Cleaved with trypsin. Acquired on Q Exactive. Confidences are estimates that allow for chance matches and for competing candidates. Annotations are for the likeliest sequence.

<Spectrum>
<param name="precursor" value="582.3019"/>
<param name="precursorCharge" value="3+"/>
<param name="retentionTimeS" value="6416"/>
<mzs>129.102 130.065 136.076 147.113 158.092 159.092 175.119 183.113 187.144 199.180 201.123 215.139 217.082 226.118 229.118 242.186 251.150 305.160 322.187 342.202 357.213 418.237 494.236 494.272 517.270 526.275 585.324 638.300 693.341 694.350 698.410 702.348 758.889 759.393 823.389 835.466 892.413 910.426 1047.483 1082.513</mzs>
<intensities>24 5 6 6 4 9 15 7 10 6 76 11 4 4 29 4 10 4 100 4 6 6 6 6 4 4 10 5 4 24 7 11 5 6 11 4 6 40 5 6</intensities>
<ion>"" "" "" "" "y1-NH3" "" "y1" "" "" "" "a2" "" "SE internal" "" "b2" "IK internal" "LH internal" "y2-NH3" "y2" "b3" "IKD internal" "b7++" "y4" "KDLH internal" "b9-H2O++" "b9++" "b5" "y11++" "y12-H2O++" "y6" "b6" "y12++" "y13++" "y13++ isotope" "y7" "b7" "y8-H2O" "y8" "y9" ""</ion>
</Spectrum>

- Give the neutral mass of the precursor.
  1743.884 Da, where the mass equals 3 times (m/z − 1.00728).

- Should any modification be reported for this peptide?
  No, nothing to report.

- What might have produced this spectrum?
  DLIKDLHSELSGDFR
Estimated probability: 0.99
Also possible: none